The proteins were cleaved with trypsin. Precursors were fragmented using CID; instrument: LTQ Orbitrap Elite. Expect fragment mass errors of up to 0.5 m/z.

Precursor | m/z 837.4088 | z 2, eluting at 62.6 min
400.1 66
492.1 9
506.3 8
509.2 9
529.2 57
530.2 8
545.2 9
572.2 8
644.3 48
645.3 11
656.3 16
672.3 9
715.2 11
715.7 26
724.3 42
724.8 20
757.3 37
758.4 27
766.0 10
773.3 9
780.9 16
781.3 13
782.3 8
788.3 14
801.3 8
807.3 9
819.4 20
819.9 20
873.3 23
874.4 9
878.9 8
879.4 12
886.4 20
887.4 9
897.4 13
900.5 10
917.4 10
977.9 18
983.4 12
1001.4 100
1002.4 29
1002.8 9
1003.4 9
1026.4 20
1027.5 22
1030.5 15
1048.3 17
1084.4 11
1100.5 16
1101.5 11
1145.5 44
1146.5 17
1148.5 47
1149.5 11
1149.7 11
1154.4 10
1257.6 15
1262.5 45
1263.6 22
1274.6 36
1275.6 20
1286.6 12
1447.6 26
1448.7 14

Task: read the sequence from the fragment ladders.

The precursor m/z of 837.4088 at charge 2+ translates to a neutral mass of 1672.803 Da.

y ladder, read from the C-terminal end, beginning with water plus a proton (19.018):
y? 400.1: +381.1 = residues left unassigned
y? 529.2: +129.1 = E
y? 644.3: +115.1 = D
y? 757.3: +113.0 = L/I
y? 886.4: +129.1 = E
y? 1001.4: +115.0 = D
y? 1148.5: +147.1 = F
y? 1262.5: +114.0 = N
y? 1447.6: +185.1 = a gap, perhaps A + N, or G + K/Q
MH+ minus the last y ion: 226.2 = a gap, perhaps E + P, or L/I + L/I

b series (read from the N-terminus; start 1.007, a proton):
b? 788.3: +787.3 = residues left unassigned
b? 917.4: +129.1 = E
b? 1030.5: +113.1 = L/I
b? 1145.5: +115.0 = D
b? 1274.6: +129.1 = E
Delta mass, final b ion to full peptide (MH+ minus water): 381.2 = residues left unassigned

Together the steps give <226.2><185.1>NFDELDE<381.1>, with each open stretch written as its mass. L stands for leucine or isoleucine, which have the same mass.

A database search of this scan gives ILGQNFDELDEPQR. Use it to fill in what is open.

IL accounts for the 226.2 gap (calc. 226.168).
GQ accounts for the 185.1 gap (calc. 185.080).
PQR accounts for the 381.1 gap (calc. 381.212).
Whole peptide: calculated 1672.806 Da, measured 1672.803.

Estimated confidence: 99%
Fragment annotation: 1001.4 (y8); 400.1 (y3); 529.2 (y4); 644.3 (y5); 1148.5 (y9); 1262.5 (y10); 1145.5 (b10); 724.3 (y12(2+)); 757.3 (y6); 1274.6 (b11); 1002.4 (y8 isotope); 1447.6 (y12); 1263.6 (y10 isotope); 886.4 (y7); 1275.6 (b11 isotope); 1146.5 (b10 isotope); 656.3 (b6-NH3); 780.9 (y13(2+)); 1030.5 (b9); 1257.6 (b11-NH3); 1448.7 (y12 isotope); 788.3 (b7); 645.3 (y5 isotope); 1149.5 (y9 isotope); 900.5 (b8-NH3); 917.4 (b8); 887.4 (y7 isotope); 509.2 (b5-NH3); 530.2 (y4 isotope)